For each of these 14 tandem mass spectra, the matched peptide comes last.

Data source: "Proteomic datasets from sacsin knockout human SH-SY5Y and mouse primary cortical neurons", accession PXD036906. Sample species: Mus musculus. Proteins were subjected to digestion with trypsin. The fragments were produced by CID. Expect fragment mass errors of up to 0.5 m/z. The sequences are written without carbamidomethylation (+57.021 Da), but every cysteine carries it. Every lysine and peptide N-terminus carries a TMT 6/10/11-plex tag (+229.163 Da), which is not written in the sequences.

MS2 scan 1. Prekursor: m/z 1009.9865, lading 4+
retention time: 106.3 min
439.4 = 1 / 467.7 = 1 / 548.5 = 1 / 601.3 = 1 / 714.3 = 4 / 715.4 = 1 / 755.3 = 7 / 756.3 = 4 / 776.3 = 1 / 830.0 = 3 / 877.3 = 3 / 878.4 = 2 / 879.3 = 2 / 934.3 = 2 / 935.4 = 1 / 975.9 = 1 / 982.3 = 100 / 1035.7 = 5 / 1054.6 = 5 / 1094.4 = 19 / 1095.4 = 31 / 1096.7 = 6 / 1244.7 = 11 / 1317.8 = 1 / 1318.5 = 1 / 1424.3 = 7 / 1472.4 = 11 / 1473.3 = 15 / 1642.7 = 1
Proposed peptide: EIELYGCPPDFPEEEEEEEESSAKPGDIVVR (fairly high)
Calculated mass: 4035.9189 Da | Precursor mass error: -0.5 ppm | Explained intensity: 62% | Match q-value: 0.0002 | Species: Mus musculus | Order not fixed by the main ion series: E1-L4, P8-F11, P12-K24, P25-R31
Annotation: 714.3 [b4], 715.4 [b4 M+1], 755.3 [y7], 756.3 [y7 M+1], 830.0 [y20 3+], 877.3 [b5], 934.3 [b6], 935.4 [b6 M+1], 982.3 [y24 3+], 1094.4 [b7], 1472.4 [y24 2+]

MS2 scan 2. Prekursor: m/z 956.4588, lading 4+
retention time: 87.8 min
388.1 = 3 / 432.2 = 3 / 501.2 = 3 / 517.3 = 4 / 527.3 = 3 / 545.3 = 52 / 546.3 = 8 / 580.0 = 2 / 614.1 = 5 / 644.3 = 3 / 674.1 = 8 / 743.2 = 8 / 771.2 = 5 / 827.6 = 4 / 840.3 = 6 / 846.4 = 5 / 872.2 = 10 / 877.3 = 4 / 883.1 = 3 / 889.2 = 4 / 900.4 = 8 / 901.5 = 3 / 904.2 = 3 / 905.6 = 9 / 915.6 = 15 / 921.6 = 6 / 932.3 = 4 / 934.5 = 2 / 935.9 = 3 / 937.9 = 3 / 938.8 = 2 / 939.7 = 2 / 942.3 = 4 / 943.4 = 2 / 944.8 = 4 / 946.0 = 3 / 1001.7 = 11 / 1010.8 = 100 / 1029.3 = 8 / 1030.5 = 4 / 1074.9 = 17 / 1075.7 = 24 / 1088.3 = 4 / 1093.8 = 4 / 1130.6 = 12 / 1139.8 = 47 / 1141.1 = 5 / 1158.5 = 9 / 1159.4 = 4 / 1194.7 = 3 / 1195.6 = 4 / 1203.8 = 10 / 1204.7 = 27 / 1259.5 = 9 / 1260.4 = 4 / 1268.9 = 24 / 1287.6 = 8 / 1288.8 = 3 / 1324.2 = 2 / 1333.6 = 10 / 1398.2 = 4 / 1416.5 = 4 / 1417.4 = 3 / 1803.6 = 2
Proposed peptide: TTIPEEEEEEEEEPIGVAVEEERFHQQGAPR (fairly high)
Calculated mass: 3821.8071 Da | Precursor mass error: -0.3 ppm | Explained intensity: 66% | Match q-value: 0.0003 | Species: Mus musculus | Order not fixed by the main ion series: T1-T2, P4-E6, P14-I15, G16-V17, A18-R31
Annotation: 432.2 [b2], 517.3 [a3], 527.3 [b3-H2O], 545.3 [b3], 546.3 [b3 M+1], 827.6 [y14 2+], 900.4 [b6], 901.5 [b6 M+1], 905.6 [y16 2+], 1001.7 [y18-H2O 2+], 1010.8 [y18 2+], 1029.3 [b7], 1030.5 [b7 M+1], 1074.9 [y19 2+], 1130.6 [y20-H2O 2+], 1139.8 [y20 2+], 1158.5 [b8], 1159.4 [b8 M+1], 1203.8 [y21 2+], 1259.5 [y22-H2O 2+ or a9], 1268.9 [y22 2+], 1287.6 [b9], 1288.8 [b9 M+1], 1324.2 [y23-H2O 2+], 1333.6 [y23 2+], 1416.5 [b10], 1417.4 [b10 M+1], 1803.6 [b13]

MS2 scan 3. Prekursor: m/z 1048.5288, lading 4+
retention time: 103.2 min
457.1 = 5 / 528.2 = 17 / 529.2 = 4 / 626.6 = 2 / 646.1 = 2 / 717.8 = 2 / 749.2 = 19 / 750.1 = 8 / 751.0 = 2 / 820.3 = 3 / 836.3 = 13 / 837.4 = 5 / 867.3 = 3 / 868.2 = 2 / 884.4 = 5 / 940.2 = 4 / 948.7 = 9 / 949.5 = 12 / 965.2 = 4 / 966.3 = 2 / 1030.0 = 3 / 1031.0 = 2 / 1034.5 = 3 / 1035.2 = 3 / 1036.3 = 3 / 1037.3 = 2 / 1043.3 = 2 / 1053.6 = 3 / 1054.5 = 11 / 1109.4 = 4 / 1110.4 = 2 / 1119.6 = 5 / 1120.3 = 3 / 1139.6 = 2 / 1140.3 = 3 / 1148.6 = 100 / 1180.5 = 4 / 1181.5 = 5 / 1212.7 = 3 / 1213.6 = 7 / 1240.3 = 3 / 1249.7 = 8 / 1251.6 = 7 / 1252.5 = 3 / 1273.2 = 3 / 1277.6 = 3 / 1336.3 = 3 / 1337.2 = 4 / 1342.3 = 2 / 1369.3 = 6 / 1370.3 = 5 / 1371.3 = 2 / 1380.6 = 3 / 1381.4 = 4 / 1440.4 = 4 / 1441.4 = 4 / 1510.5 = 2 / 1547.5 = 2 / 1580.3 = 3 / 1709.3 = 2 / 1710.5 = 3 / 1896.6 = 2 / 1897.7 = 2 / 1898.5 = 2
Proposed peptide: QVAPLENGAAAEEEEEPIPPMSSYCLLAESPYIK (fairly high)
Calculated mass: 4190.0845 Da | Precursor mass error: +0.4 ppm | Explained intensity: 62% | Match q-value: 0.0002 | Species: Mus musculus | Order not fixed by the main ion series: Q1-V2, P4-E6, N7-A9, P17-I18, P19-A28, P31-K34
Annotation: 457.1 [b2], 528.2 [b3], 529.2 [b3 M+1], 749.2 [y4], 750.1 [y4 M+1], 836.3 [y5], 837.4 [y5 M+1], 867.3 [b6], 948.7 [b16 2+], 965.2 [y6], 966.3 [y6 M+1], 1054.5 [b18 2+], 1109.4 [b9], 1110.4 [b9 M+1], 1148.6 [y18 2+], 1180.5 [b10], 1212.7 [y19 2+], 1251.6 [b11], 1252.5 [b11 M+1], 1380.6 [b12], 1896.6 [b16], 1897.7 [b16 M+1]

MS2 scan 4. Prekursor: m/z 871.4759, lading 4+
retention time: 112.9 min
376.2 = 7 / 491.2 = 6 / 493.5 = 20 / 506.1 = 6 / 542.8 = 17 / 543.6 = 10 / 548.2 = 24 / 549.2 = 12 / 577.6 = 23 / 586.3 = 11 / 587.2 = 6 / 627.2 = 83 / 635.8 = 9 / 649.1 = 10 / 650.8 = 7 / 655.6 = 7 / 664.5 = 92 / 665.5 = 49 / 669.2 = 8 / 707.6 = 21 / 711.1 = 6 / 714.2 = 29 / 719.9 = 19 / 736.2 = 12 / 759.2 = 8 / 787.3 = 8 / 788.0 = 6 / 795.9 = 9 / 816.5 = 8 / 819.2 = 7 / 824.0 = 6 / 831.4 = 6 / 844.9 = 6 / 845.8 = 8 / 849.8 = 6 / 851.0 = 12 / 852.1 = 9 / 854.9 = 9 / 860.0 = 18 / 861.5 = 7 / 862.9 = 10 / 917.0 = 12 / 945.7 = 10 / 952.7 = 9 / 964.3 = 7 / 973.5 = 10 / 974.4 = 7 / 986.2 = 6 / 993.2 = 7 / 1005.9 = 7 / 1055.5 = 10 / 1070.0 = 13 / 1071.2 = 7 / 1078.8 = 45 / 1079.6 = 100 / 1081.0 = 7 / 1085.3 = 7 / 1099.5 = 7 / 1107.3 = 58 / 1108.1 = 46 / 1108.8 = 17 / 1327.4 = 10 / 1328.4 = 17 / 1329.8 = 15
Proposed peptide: WAQSGLIVSVGPPVESINPETVSGLSTGDK (fairly high)
Calculated mass: 3481.8710 Da | Precursor mass error: +1.0 ppm | Explained intensity: 29% | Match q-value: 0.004 | Species: Mus musculus | Order not fixed by the main ion series: W1-G5, V8-V10, P12-S16, I17-P19, E20-L25
Annotation: 376.2 [y1], 491.2 [y2], 493.5 [b7 2+], 548.2 [y3], 549.2 [y3 M+1], 649.1 [y4], 664.5 [b11 2+], 736.2 [y5], 759.2 [b5], 824.0 [y14 2+], 831.4 [y6-H2O], 1078.8 [y19 2+], 1081.0 [b19 2+], 1107.3 [y20 2+]

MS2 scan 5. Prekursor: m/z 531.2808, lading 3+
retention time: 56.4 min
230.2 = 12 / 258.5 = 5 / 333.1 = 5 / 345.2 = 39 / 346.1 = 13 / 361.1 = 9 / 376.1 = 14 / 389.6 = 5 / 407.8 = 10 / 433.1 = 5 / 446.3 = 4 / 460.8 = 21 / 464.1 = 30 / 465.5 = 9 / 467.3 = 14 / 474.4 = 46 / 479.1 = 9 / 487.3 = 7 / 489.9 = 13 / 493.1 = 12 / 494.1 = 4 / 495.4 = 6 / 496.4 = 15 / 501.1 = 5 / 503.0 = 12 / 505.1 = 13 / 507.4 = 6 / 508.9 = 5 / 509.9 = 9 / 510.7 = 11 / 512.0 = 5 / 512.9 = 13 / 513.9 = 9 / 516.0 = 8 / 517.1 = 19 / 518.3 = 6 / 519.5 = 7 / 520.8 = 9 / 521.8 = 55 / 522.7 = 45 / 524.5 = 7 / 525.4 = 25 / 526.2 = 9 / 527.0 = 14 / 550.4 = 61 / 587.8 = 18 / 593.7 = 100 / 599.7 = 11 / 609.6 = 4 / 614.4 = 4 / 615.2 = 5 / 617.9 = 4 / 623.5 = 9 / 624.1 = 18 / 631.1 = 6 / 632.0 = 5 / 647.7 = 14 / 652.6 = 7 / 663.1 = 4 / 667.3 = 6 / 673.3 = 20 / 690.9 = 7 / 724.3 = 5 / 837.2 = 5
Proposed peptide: SPAEVTDIGFGNR (fairly high)
Calculated mass: 1590.8205 Da | Precursor mass error: +0.1 ppm | Explained intensity: 27% | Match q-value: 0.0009 | Species: Mus musculus | Order not fixed by the main ion series: S1-E4, V5-T6, G11-R13
Annotation: 389.6 [y7 2+], 407.8 [b6 2+], 465.5 [b7 2+], 467.3 [b3-H2O], 489.9 [y9 2+], 493.1 [y4], 494.1 [y4 M+1], 512.9 [b8-H2O 2+], 521.8 [b8 2+], 525.4 [parent-H2O 3+], 550.4 [b9 2+ or y5], 614.4 [b4], 624.1 [b10 2+]

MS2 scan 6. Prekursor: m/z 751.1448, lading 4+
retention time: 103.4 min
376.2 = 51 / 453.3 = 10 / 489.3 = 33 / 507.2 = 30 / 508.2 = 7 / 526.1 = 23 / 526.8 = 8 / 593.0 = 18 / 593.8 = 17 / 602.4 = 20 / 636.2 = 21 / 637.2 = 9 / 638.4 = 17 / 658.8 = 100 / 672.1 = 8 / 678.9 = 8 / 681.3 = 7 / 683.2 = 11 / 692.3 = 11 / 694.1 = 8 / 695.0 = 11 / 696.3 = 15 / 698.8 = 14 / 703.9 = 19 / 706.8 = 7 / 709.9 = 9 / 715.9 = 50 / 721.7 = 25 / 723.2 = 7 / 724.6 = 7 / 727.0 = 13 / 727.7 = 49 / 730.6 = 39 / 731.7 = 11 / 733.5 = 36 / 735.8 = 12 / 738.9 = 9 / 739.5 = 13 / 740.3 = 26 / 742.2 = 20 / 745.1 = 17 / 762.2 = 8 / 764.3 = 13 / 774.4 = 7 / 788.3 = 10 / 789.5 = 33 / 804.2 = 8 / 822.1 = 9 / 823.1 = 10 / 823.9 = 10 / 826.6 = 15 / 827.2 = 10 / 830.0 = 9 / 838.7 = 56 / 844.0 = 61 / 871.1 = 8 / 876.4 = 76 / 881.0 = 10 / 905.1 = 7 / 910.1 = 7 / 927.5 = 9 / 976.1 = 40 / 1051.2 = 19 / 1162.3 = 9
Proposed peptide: GQGVYLGM[+15.9949]PGCLPAYDALAGEFIK (fairly high)
Calculated mass: 3000.5495 Da | Precursor mass error: +0.2 ppm | Explained intensity: 15% | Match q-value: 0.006 | Species: Mus musculus | Order not fixed by the main ion series: G1-M8, G10-L12, Y15-E21
Annotation: 376.2 [y1], 489.3 [y2], 636.2 [y3], 637.2 [y3 M+1], 762.2 [y12 2+], 788.3 [b13 2+], 823.9 [b14 2+], 927.5 [y15 2+], 976.1 [y16 2+]

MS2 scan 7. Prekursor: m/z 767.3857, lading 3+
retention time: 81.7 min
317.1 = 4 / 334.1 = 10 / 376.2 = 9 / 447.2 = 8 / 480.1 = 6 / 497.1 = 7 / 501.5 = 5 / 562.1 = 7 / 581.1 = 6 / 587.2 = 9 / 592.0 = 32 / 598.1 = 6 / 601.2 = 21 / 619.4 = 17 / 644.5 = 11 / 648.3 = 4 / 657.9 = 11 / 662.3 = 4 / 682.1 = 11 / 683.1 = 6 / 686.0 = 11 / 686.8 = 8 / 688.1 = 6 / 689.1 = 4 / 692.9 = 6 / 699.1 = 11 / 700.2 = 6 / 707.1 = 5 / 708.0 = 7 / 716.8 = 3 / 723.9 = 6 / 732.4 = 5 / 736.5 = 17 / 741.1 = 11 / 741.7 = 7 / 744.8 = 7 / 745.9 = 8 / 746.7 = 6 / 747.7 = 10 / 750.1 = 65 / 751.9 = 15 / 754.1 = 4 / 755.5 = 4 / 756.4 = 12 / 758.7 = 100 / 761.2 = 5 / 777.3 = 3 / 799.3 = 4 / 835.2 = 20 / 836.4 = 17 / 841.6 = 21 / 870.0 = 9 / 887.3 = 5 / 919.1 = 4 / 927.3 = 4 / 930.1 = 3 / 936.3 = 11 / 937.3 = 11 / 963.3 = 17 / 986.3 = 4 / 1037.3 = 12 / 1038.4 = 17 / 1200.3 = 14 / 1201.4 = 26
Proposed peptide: QFCATSNYLGYFGDAK (high)
Calculated mass: 2299.1349 Da | Precursor mass error: +0.2 ppm | Explained intensity: 40% | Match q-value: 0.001 | Species: Mus musculus | Order not fixed by the main ion series: Q1-A4, S6-N7, G10-F12
Annotation: 376.2 [y1], 447.2 [y2], 592.0 [b8-H2O 2+], 601.2 [b8 2+ or y4-H2O], 619.4 [y4], 648.3 [b3-NH3], 657.9 [b9 2+], 732.4 [y11 2+], 736.5 [b4], 758.7 [b11-H2O 2+], 841.6 [b12 2+], 870.0 [b13 2+], 1038.4 [b7], 1201.4 [b8]

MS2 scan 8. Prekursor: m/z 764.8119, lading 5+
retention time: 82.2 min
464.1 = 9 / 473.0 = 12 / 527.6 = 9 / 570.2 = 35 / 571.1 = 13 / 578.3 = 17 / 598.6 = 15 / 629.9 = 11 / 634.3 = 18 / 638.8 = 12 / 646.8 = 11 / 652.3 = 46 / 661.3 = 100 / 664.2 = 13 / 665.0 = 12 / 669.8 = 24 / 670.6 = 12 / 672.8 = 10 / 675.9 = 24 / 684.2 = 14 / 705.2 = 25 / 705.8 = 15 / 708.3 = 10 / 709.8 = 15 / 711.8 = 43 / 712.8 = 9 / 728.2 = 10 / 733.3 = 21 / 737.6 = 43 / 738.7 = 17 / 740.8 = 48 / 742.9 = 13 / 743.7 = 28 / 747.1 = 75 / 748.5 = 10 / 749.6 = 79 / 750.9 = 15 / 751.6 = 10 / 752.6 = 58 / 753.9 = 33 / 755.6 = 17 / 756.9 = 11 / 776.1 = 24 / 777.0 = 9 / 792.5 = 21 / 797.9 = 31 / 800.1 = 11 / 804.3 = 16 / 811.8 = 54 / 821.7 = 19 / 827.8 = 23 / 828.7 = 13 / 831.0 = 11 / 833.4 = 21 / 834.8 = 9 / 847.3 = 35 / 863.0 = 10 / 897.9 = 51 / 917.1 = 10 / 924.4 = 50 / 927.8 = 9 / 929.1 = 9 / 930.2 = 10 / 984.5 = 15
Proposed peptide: LAQQQANAAAAAAAAAATATSTAATTPAAAAQQNPPK (fairly high)
Calculated mass: 3819.0281 Da | Precursor mass error: -1.3 ppm | Explained intensity: 10% | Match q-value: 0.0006 | Species: Mus musculus | Order not fixed by the main ion series: L1-T18, A19-A23, A24-Q33, P35-K37
Annotation: 570.2 [y3], 571.1 [y3 M+1], 684.2 [y4], 797.9 [y14 2+], 897.9 [b18 2+]

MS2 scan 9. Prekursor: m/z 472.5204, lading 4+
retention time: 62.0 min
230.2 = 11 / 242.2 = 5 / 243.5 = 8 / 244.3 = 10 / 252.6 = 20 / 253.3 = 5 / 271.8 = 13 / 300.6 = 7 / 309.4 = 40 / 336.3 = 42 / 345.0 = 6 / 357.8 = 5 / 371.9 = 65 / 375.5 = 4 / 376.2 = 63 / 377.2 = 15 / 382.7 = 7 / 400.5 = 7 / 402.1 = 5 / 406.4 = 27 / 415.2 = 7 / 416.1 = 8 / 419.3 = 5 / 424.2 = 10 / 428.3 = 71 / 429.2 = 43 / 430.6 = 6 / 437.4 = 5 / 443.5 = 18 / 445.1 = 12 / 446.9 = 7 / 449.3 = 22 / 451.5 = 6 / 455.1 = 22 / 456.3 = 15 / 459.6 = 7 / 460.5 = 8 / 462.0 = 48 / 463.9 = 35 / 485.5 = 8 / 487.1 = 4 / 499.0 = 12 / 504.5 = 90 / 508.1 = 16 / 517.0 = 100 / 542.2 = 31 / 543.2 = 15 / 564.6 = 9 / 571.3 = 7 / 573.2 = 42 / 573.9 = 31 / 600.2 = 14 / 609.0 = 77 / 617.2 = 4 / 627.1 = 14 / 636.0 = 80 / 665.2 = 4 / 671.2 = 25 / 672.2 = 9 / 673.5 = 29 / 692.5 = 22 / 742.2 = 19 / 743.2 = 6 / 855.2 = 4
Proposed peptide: GAAIEALNDGELQK (high)
Calculated mass: 1886.0515 Da | Precursor mass error: +0.5 ppm | Explained intensity: 48% | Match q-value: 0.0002 | Species: Mus musculus | Order not fixed by the main ion series: G1-I4, D9-G10
Annotation: 252.6 [y2 2+], 309.4 [y3 2+], 376.2 [y1], 377.2 [y1 M+1], 419.3 [b7-H2O 2+], 428.3 [b7 2+], 485.5 [b8 2+], 517.0 [y7 2+], 542.2 [b4], 571.3 [b10 2+], 573.2 [y8 2+], 609.0 [y9 2+], 617.2 [y3], 636.0 [b11 2+], 671.2 [b5], 672.2 [b5 M+1], 673.5 [y10 2+], 692.5 [b12 2+], 742.2 [b6], 743.2 [b6 M+1]

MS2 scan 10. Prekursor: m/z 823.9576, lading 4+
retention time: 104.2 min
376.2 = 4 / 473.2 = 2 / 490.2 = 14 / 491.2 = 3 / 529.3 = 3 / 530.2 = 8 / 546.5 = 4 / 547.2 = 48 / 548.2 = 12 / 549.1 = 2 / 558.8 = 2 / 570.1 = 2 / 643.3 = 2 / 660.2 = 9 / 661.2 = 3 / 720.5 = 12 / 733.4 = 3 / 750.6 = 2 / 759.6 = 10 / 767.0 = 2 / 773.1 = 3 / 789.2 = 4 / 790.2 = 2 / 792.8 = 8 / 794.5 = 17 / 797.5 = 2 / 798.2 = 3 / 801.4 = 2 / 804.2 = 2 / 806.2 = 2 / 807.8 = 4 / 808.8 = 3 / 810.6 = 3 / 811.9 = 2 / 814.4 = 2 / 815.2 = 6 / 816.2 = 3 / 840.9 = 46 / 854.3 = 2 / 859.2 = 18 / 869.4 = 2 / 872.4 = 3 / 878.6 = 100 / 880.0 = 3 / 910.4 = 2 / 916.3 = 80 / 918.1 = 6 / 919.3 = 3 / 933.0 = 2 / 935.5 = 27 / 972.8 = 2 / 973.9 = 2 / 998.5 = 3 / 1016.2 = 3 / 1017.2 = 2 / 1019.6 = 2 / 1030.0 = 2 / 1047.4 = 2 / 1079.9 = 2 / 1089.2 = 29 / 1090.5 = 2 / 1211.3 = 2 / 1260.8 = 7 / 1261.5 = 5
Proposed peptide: EFIYYADVKEPESFPFVILGNK (high)
Calculated mass: 3291.8040 Da | Precursor mass error: -0.8 ppm | Explained intensity: 31% | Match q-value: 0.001 | Order not fixed by the main ion series: E1-K9, P11-F14, P15-F16
Annotation: 376.2 [y1], 490.2 [y2], 491.2 [y2 M+1], 529.3 [y3-H2O], 547.2 [y3], 548.2 [y3 M+1], 558.8 [y8 2+], 643.3 [y4-NH3], 660.2 [y4], 661.2 [y4 M+1], 794.5 [b9 2+], 859.2 [b10 2+], 872.4 [y6], 998.5 [b6-H2O], 1089.2 [b14 2+], 1260.8 [b17 2+]

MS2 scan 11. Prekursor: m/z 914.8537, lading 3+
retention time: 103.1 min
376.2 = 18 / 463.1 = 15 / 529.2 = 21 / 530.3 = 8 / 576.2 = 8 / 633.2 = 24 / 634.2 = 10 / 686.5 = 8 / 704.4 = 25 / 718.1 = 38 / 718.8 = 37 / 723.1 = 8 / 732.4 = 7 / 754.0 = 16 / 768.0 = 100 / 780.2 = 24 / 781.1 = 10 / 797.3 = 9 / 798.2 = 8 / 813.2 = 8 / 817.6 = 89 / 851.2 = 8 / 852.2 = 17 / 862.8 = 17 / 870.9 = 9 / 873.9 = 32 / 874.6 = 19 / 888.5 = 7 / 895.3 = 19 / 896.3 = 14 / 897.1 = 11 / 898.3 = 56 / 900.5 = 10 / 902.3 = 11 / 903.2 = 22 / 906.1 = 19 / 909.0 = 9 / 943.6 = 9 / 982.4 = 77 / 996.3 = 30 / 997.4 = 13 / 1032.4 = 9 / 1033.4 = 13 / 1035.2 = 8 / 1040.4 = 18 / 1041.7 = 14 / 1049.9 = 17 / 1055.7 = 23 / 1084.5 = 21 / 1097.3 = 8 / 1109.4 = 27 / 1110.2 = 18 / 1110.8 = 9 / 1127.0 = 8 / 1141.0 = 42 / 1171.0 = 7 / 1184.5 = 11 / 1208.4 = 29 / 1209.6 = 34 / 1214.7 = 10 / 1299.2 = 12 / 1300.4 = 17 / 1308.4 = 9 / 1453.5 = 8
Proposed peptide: LENILLDSNGHVVLTDFGLSK (high)
Calculated mass: 2741.5369 Da | Precursor mass error: +0.9 ppm | Explained intensity: 54% | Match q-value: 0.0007 | Species: Mus musculus | Order not fixed by the main ion series: L1-D7, S8-G10, S20-K21
Annotation: 463.1 [y2], 576.2 [y3], 633.2 [y4], 634.2 [y4 M+1], 718.1 [b11 2+], 723.1 [y11 2+], 768.0 [b12 2+], 780.2 [y5], 781.1 [y5 M+1], 817.6 [b13 2+], 852.2 [y14 2+], 873.9 [b14 2+], 895.3 [y6], 896.3 [y6 M+1], 982.4 [b16 2+], 996.3 [y7], 997.4 [y7 M+1], 1040.4 [b7], 1084.5 [b18 2+], 1109.4 [y8], 1110.2 [y8 M+1], 1127.0 [y19-H2O 2+], 1141.0 [b19 2+], 1208.4 [y9]

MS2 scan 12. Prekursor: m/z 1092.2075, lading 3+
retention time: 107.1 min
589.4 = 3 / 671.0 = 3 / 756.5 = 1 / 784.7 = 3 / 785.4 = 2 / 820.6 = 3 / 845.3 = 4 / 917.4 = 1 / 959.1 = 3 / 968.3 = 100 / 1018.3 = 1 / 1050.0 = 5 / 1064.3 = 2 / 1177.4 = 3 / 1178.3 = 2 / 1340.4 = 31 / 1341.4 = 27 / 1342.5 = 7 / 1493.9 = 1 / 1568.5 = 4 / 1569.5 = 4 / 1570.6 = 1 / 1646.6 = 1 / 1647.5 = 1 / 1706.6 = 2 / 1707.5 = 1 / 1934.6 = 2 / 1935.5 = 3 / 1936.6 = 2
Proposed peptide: SDLFQEDLYPPTAGPDPALTAEEWLGGR (fairly high)
Calculated mass: 3273.6033 Da | Precursor mass error: -0.8 ppm | Explained intensity: 84% | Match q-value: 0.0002 | Species: Mus musculus | Order not fixed by the main ion series: S1-D7, P10-T12, G14-L19, T20-R28
Annotation: 784.7 [y15 2+], 820.6 [y16 2+], 968.3 [y19 2+], 1018.3 [y9], 1050.0 [y20 2+], 1064.3 [b7], 1177.4 [b8], 1178.3 [b8 M+1], 1340.4 [b9], 1341.4 [b9 M+1], 1568.5 [y15], 1569.5 [y15 M+1], 1706.6 [b13], 1707.5 [b13 M+1]

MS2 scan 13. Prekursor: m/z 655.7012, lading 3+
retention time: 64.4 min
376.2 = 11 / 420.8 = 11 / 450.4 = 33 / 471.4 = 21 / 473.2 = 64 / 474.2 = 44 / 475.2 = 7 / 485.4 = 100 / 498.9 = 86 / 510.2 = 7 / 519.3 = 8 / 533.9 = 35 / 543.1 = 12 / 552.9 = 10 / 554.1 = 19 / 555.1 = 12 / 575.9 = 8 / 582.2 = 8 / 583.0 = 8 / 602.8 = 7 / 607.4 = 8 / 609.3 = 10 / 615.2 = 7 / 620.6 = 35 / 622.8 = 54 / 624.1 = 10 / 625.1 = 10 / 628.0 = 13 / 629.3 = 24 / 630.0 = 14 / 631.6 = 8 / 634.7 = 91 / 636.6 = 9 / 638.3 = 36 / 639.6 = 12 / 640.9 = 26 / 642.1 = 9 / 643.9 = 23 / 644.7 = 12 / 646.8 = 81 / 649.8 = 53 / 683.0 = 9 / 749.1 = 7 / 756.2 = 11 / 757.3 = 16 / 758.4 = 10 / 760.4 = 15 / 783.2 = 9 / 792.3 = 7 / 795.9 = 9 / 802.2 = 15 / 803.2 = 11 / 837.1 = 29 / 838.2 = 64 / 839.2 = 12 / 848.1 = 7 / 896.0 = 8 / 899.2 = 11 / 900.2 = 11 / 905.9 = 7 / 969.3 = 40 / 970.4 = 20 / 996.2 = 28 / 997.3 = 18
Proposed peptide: RFLPPEPPPSWSGIR (fairly high)
Calculated mass: 1964.0835 Da | Precursor mass error: -0.9 ppm | Explained intensity: 35% | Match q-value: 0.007 | Order not fixed by the main ion series: R1-P5, P9-I14
Annotation: 420.8 [b5 2+], 450.4 [y8 2+], 485.4 [b6 2+], 498.9 [y9 2+], 533.9 [b7 2+], 582.2 [b8 2+], 602.8 [y11-H2O 2+], 629.3 [b3-NH3], 649.8 [parent-H2O 3+], 802.2 [y7], 896.0 [b14 2+], 899.2 [y8], 969.3 [b6], 970.4 [b6 M+1], 996.2 [y9], 997.3 [y9 M+1]

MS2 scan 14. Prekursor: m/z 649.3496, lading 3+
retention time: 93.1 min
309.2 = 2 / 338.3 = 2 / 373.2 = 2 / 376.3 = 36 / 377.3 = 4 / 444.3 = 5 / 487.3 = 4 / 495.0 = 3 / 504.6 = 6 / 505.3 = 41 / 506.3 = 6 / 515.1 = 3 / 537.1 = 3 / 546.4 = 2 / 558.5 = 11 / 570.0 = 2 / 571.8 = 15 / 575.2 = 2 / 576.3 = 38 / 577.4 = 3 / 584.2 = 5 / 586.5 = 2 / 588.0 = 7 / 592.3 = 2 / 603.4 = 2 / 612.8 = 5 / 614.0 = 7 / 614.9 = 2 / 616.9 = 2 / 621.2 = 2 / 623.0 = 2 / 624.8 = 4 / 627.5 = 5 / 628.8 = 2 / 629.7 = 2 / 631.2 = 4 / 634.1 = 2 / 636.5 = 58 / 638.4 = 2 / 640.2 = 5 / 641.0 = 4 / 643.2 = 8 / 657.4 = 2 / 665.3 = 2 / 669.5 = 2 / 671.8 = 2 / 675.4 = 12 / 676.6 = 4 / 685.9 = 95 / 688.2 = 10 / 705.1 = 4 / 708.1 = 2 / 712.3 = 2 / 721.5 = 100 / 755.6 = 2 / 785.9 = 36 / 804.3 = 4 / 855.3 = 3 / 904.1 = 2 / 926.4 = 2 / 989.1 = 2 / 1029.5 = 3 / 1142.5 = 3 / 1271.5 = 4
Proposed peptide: ESELPEDLEVAEK (high)
Calculated mass: 1945.0297 Da | Precursor mass error: -1.4 ppm | Explained intensity: 76% | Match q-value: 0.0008 | Species: Mus musculus | Order not fixed by the main ion series: E1-E3, P5-D7
Annotation: 338.3 [y4 2+], 376.3 [y1], 377.3 [y1 M+1], 487.3 [y2-H2O], 505.3 [y2], 571.8 [b8 2+], 575.2 [b3], 576.3 [y3], 577.4 [y3 M+1], 636.5 [b9 2+], 657.4 [y4-H2O], 675.4 [y4], 685.9 [b10 2+], 688.2 [b4], 721.5 [b11 2+], 785.9 [b12 2+], 804.3 [y5], 1029.5 [b7], 1142.5 [b8], 1271.5 [b9]